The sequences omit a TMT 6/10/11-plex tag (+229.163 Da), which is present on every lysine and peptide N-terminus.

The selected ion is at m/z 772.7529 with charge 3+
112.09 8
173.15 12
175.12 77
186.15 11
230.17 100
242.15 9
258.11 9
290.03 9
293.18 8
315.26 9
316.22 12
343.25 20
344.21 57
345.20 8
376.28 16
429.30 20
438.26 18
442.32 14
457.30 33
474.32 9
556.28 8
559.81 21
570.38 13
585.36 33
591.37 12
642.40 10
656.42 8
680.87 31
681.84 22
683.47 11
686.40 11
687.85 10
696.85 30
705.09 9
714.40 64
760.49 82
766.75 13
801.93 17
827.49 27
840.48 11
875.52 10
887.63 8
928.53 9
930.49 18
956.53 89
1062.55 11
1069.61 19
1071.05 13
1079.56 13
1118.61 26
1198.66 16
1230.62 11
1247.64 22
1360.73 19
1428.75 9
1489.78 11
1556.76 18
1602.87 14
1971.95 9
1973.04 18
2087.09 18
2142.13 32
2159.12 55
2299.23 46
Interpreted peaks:
  175.12 y1
  760.49 y4
  875.52 y5
  438.26 y5++
  1118.61 y7
  559.81 y7++
  1247.64 y8
  1360.73 y9
  680.87 y9++
  1489.78 y10
  1602.87 y11
  801.93 y11++
  930.49 y13++
  1973.04 y14
  344.21 b1
  457.30 b2
  585.36 b3
  714.40 b4
  827.49 b5
  956.53 b6
  1069.61 b7
  1198.66 b8
  1556.76 b11
  2142.13 b14
  1230.62 y8-NH3
  316.22 a1
  429.30 a2
  686.40 a4
  928.53 a6
  766.75 p-H2O+++
  242.15 int(IQ)
  258.11 int(QE)
  112.09 imm R-NH3
  230.17 tag ion
Candidate peptides:
* NIQELEIENEDLKDR	99%
Modified residues: only the fixed ones
Theoretical neutral mass: 2315.2374 Da
Explained intensity: 69%
Backbone bonds with an ion: 11 of 14
Precursor neutral mass: 2315.237 Da

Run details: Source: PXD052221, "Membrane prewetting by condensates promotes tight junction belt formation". The sample was prepared from Canis lupus familiaris. Conditions of this sample: strain: MDCK-II. enzyme=trypsin. Instrument used: Orbitrap Fusion Lumos.